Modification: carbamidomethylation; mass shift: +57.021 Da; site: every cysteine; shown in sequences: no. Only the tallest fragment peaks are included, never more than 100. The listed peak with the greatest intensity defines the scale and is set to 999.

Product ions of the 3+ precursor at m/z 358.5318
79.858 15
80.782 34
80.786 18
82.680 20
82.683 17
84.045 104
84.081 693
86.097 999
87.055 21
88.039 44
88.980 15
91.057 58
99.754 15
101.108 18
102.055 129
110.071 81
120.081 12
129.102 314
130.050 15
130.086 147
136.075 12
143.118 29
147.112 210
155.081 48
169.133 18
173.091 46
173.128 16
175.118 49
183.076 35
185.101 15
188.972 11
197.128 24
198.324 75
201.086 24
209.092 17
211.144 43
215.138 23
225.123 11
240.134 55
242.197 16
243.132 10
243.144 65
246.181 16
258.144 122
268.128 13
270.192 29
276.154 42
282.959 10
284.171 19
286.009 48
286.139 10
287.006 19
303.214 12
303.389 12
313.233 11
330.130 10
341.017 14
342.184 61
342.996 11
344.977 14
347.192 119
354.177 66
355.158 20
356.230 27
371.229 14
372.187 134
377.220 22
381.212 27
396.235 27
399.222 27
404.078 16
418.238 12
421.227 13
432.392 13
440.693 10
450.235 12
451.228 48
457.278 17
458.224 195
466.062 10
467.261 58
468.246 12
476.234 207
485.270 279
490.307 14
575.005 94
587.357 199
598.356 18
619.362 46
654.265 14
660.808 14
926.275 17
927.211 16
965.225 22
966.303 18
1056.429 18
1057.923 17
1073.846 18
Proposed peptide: NKEIIEAEK (high, 99%)
PTMs: none
Formula: C46H80N12O17
Monoisotopic mass: 1072.5764 Da
Bond coverage: 7 of 8
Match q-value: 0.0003
Species: Schistosoma mansoni
Residues whose order the peaks leave open: N1-K2
Ion assignments: Imm-E-H2O (84.045), Imm-K-NH3 (84.081), Imm-L/I (86.097), a1 (87.055), Imm-K (101.108), Imm-E (102.055), y1-H2O (129.102), y1-NH3 (130.086), y1 (147.112), internal-EA-CO (173.091), internal-EA-H2O (183.076), internal-EA (201.086), internal-EI-CO (215.138), internal-EI-H2O (225.123), internal-EI (243.132), b2 (243.144), y2-H2O (258.144), y2 (276.154), internal-EAE (330.130), y3 (347.192), b3-H2O (354.177), b3-NH3 (355.158), internal-KEI (371.229), b3 (372.187), a4 (457.278), y4-H2O (458.224), b4-H2O (467.261), b4-NH3 (468.246), y4 (476.234), b4 (485.270), b5 (598.356)

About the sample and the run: Biological source: Schistosoma mansoni. Recorded for this sample: material: esophageal fragment of adult worm; time: adult, 45 days after mouse infection. The peptides result from digestion with trypsin. For these measurements the instrument was Q Exactive HF.